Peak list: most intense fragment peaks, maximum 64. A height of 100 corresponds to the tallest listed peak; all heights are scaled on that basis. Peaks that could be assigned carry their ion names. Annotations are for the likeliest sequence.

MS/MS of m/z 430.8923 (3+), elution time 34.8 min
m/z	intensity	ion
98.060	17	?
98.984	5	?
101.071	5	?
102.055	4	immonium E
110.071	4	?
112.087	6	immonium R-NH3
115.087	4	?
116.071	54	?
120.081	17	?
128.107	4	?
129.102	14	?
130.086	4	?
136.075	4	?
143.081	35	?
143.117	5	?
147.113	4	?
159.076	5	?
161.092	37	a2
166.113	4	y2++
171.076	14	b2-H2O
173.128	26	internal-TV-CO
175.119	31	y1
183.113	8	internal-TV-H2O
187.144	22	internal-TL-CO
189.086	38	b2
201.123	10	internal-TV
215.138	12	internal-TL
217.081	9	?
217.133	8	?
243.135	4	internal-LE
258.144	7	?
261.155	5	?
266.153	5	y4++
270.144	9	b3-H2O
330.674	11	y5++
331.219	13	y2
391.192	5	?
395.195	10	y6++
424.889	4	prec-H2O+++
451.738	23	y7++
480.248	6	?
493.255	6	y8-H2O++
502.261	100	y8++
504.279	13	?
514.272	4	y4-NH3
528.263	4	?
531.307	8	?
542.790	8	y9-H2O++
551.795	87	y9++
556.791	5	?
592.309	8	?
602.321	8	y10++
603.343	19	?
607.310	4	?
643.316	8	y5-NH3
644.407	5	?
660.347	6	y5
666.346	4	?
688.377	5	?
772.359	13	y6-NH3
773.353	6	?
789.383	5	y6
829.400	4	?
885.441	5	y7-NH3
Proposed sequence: STVTLEEAERR (high, 99%)
Formula: C52H91N17O21
Precursor mass error: -1.9 ppm
Matched intensity: 64%
Protein: Oligoribonuclease (RAM_36335, A0A9R0P3T5)
Organism: Amycolatopsis mediterranei
Order not fixed by the main ion series: A8-E9

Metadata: organism=Amycolatopsis mediterranei S699. Sample conditions: material: cells. Protease used: trypsin. Note that the instrument was Q Exactive.